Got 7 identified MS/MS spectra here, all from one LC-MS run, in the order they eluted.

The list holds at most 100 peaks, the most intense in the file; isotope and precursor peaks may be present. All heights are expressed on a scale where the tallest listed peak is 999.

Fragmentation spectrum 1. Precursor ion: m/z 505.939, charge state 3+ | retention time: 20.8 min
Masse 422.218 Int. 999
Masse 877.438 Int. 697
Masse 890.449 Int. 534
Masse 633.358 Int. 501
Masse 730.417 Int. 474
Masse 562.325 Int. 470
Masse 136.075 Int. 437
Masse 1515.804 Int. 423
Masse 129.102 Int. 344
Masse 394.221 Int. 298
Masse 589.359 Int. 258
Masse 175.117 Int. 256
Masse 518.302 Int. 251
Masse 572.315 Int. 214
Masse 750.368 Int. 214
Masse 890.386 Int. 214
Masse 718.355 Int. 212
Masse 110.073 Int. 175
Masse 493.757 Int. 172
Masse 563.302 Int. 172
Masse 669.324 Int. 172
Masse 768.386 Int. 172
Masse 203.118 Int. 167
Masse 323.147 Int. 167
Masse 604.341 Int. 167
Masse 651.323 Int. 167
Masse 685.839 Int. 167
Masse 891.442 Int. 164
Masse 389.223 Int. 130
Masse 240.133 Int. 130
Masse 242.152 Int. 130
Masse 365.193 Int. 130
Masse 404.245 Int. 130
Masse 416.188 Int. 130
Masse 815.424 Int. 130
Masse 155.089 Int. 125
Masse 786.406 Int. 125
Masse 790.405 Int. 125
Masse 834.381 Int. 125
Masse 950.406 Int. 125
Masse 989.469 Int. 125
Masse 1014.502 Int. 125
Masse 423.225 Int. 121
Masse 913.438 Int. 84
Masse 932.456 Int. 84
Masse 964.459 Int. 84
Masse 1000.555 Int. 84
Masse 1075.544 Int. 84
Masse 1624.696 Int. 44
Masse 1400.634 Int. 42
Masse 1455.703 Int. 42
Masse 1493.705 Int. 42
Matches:
1. VPTVSSGTGPAGTTGVK [0.90]
Fragment annotation:
  404.245 y4
  562.325 y6
  633.358 y7
  730.417 y8
  394.221 y9²⁺
  786.406 b9
  129.102 y1-H2O
  768.386 b9-H2O
  1515.804 precursor

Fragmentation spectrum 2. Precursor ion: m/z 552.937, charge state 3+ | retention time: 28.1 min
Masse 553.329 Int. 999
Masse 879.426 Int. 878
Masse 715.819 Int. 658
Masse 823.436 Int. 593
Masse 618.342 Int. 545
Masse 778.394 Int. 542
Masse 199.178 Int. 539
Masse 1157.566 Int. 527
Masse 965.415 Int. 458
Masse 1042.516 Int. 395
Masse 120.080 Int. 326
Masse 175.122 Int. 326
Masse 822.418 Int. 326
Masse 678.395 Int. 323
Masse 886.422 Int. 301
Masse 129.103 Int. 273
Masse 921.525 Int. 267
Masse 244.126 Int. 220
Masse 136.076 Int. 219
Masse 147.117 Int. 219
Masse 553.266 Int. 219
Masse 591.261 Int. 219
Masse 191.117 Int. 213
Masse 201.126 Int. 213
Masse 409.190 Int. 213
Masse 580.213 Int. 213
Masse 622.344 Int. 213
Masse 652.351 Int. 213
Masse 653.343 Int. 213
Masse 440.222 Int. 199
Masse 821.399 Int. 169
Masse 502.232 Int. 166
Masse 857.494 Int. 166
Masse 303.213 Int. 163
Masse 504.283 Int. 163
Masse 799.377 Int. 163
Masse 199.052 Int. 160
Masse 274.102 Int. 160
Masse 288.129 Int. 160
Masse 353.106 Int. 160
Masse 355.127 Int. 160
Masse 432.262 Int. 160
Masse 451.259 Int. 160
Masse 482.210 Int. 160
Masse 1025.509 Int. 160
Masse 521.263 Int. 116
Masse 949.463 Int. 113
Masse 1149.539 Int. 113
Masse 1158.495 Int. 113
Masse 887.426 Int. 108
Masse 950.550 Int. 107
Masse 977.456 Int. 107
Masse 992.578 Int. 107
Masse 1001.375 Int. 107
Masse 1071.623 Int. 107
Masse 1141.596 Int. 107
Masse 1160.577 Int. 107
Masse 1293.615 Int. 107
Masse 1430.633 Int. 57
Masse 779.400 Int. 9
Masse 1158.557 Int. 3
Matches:
1. LLDGTDYTC(cam)SVEKR [0.99]
Fragment annotation:
  175.122 y1
  303.213 y2
  432.262 y3
  778.394 y6
  440.222 y7²⁺
  1042.516 y8
  1430.633 y12
  715.819 y12²⁺
  879.426 b8
  199.178 a2
  136.076 immonium Y
  779.400 y6+i

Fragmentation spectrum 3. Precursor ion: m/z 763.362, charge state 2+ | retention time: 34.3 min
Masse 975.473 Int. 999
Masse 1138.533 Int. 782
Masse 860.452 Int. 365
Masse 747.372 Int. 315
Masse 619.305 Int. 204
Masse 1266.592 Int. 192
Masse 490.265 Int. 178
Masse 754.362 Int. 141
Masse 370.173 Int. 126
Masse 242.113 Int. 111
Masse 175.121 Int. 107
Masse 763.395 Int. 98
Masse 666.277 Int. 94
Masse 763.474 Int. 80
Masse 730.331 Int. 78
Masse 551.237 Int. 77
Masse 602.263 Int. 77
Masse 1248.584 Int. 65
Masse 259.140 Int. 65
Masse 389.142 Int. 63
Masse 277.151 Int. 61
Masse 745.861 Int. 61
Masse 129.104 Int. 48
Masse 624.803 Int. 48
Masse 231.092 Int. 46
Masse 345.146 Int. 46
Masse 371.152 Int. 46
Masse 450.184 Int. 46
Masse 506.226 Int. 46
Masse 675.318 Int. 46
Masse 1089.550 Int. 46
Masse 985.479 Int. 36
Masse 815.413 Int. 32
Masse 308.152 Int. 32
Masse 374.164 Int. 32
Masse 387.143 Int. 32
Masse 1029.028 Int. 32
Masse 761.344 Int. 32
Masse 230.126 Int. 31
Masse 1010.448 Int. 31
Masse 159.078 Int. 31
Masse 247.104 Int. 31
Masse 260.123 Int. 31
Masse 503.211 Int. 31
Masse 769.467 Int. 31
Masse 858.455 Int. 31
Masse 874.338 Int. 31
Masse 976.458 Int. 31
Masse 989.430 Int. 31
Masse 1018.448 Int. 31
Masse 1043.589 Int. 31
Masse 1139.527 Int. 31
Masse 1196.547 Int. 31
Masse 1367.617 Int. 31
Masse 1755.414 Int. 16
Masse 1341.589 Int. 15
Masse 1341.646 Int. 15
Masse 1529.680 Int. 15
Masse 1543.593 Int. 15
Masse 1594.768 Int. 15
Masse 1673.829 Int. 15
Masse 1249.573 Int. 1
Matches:
1. TGTQYDIQESLDR [0.99]
Fragment annotation:
  175.121 y1
  490.265 y4
  619.305 y5
  747.372 y6
  860.452 y7
  975.473 y8
  1138.533 y9
  1266.592 y10
  1367.617 y11
  159.078 b2
  260.123 b3
  551.237 b5
  666.277 b6
  730.331 y6-NH3
  1248.584 y10-H2O
  624.803 y10-H2O²⁺
  675.318 y11-H2O²⁺
  242.113 b3-H2O
  370.173 b4-H2O
  371.152 b4-NH3
  761.344 b7-H2O
  1018.448 b9-H2O
  754.362 precursor-H2O²⁺
  1139.527 y9+i

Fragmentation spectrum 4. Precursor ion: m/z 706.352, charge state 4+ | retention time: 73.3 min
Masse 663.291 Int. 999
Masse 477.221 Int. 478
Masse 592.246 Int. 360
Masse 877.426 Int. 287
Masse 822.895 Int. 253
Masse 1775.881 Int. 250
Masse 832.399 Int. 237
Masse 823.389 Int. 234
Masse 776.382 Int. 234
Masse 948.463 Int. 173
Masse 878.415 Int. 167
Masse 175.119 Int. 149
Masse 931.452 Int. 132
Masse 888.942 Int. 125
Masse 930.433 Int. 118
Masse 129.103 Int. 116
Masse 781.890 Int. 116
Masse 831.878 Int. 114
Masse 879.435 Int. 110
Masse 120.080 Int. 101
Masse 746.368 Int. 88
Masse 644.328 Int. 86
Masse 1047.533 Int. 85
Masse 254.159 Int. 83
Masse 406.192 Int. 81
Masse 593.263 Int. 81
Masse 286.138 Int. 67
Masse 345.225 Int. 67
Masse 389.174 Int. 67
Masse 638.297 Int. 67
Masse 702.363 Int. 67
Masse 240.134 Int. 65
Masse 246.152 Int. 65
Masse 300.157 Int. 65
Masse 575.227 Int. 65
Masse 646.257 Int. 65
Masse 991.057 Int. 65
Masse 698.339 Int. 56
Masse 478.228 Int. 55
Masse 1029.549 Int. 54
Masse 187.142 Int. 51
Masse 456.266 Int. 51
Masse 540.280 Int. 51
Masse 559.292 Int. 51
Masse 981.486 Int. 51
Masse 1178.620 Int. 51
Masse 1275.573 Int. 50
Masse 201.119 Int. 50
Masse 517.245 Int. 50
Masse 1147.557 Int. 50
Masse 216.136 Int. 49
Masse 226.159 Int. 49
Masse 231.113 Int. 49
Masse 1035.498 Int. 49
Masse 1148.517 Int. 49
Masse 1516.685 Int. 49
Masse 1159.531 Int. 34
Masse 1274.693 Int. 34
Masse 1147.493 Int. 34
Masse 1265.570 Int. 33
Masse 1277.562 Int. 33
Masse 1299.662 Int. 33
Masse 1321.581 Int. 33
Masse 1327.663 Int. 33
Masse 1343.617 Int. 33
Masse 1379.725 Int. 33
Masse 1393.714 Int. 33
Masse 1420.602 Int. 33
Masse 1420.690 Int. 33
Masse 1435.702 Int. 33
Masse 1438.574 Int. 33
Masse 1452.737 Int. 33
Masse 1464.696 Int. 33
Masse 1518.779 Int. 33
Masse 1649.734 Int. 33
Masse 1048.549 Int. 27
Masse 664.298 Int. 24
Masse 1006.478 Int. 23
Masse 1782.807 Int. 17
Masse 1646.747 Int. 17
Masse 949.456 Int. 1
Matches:
1. KPGMTRDDLFNTNATIVATLADAC(cam)AR [0.90]
Fragment annotation:
  175.119 y1
  246.152 y2
  406.192 y3
  477.221 y4
  592.246 y5
  663.291 y6
  776.382 y7
  877.426 y8
  948.463 y9
  1047.533 y10
  226.159 b2
  1775.881 b16
  575.227 y5-NH3
  646.257 y6-NH3
  930.433 y9-H2O
  931.452 y9-NH3
  822.895 b15-H2O²⁺
  879.435 b16-H2O²⁺
  300.157 internal LAD
  120.080 immonium F
  478.228 y4+i
  664.298 y6+i

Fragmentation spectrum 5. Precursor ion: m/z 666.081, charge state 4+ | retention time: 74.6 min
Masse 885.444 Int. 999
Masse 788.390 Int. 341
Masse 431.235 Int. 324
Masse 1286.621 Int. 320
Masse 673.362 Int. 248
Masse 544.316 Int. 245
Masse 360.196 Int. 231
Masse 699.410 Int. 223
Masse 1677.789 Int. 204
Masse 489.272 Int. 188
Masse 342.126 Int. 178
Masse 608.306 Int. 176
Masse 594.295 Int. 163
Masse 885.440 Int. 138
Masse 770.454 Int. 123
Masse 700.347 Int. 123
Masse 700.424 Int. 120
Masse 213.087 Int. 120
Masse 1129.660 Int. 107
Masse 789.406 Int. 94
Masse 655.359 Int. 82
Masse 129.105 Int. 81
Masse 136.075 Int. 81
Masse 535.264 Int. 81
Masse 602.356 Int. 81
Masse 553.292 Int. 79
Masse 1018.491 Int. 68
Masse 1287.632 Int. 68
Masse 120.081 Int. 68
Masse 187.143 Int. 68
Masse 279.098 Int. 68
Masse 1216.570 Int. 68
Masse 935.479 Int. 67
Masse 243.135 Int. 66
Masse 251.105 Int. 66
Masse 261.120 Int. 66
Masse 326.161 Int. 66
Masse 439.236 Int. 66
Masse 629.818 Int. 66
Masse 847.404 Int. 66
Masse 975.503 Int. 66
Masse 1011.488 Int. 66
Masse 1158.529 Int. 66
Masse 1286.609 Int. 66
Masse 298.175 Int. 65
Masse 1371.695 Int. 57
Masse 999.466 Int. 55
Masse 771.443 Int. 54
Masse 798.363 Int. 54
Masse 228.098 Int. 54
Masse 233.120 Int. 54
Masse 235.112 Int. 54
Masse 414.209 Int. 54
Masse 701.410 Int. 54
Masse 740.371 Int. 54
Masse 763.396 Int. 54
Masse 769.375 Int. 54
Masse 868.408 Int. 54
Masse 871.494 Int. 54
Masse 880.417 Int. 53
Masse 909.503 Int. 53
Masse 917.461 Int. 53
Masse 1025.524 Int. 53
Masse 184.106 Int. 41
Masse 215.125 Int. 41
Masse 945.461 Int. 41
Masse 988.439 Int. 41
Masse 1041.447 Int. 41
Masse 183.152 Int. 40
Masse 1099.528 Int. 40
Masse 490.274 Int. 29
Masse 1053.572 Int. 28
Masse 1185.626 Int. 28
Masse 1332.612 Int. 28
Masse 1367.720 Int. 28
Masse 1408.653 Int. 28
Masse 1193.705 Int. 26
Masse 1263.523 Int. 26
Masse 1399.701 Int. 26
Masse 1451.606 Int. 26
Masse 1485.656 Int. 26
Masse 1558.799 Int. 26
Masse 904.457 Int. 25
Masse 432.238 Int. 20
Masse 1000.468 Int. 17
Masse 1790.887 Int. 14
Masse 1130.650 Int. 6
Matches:
1. KVGEDMHTIGFAIYDVPDELAGQR [0.99]
Fragment annotation:
  360.196 y3
  431.235 y4
  544.316 y5
  673.362 y6
  788.390 y7
  885.444 y8
  1099.528 y10
  1011.488 b9
  608.306 b11²⁺
  1286.621 b12
  1399.701 b13
  700.347 b13²⁺
  1677.789 b15
  414.209 y4-NH3
  655.359 y6-H2O
  868.408 y8-NH3
  880.417 b16-NH3²⁺
  213.087 internal PD
  243.135 internal EL
  279.098 internal YD
  342.126 internal PDE
  120.081 immonium F
  136.075 immonium Y
  432.238 y4+i
  1287.632 b12+i

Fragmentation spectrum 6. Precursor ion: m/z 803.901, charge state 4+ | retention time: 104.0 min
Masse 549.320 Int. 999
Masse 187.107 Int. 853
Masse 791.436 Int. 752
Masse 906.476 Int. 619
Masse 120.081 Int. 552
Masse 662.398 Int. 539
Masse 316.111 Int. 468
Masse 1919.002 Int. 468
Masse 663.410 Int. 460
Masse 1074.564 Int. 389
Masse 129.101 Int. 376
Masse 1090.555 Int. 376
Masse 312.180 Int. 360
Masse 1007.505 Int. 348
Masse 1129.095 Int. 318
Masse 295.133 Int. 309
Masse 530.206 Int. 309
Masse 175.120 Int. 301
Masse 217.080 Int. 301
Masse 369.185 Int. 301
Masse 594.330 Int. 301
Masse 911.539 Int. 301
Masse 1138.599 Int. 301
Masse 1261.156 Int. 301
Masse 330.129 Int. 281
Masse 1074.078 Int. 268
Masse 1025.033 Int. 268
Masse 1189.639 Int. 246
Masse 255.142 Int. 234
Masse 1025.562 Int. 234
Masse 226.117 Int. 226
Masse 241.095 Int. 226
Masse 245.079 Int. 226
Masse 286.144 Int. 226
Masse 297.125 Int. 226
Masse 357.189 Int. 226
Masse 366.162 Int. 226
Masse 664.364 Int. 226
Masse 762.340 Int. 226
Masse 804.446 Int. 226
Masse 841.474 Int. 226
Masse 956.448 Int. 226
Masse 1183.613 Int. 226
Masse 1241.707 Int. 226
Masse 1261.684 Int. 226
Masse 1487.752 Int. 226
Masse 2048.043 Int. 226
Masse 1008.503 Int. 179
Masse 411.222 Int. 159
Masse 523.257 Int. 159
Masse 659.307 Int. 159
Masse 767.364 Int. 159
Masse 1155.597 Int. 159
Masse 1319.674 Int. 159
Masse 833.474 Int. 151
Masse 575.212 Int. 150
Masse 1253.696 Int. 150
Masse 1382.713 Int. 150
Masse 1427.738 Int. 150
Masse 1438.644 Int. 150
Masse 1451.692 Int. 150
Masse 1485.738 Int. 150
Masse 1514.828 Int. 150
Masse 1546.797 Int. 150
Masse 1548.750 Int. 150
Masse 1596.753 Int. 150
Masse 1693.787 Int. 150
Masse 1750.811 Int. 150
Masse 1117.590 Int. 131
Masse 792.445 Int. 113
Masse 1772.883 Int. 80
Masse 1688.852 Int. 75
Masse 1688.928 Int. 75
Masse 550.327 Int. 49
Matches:
1. DVDEAYMNKVELEARLESLTDEINFLR [0.90]
Fragment annotation:
  175.120 y1
  549.320 y4
  662.398 y5
  791.436 y6
  906.476 y7
  1007.505 y8
  1919.002 y16
  2048.043 y17
  1074.078 y18²⁺
  330.129 b3
  530.206 b5
  1189.639 y10-H2O
  1319.674 y11-NH3
  1129.095 y19-H2O²⁺
  187.107 a2
  316.111 internal DEA
  357.189 internal EAR
  120.081 immonium F
  550.327 y4+i
  792.445 y6+i
  1008.503 y8+i

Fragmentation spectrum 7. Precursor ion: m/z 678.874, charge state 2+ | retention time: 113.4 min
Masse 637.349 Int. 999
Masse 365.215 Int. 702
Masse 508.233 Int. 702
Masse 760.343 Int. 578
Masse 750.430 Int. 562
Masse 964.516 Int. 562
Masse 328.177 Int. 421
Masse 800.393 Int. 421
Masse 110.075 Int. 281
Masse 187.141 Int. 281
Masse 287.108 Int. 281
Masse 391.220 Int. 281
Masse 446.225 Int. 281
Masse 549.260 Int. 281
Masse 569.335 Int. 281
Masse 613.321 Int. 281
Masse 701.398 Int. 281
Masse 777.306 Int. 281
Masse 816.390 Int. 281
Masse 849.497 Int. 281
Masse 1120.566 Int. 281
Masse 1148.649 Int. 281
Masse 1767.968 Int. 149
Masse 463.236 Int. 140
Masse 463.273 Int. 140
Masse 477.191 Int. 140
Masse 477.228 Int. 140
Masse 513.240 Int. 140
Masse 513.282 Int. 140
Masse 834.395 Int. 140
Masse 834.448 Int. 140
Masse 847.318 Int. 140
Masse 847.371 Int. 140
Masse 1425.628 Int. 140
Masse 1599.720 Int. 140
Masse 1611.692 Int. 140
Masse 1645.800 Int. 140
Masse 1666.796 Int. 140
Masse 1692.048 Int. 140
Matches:
1. (pyro)-QPALDVLYDVIK [0.90]
Fragment annotation:
  637.349 y5
  750.430 y6
  849.497 y7
  964.516 y8
  1148.649 y10
  508.233 b5

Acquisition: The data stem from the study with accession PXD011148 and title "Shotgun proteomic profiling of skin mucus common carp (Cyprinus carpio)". Sample source (organism): Cyprinus carpio. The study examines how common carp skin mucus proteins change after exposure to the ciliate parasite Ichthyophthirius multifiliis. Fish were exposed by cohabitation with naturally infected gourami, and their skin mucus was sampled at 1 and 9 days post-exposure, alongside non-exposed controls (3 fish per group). Mucus solubilized in urea/thiourea/CHAPS lysis buffer, sonicated; 1D SDS-PAGE, silver staining, in-gel trypsin digestion; nano-LC on a 25 cm PepMap C18 column, TripleTOF 5600+ with IDA library runs and SWATH quantification. Sample conditions: material: skin mucus; treatment: Ichthyophthirius multifiliis exposure by cohabitation; time: 1 day post-exposure; group: exposed 1 day. For digestion, trypsin was used. Which instrument? TripleTOF 5600.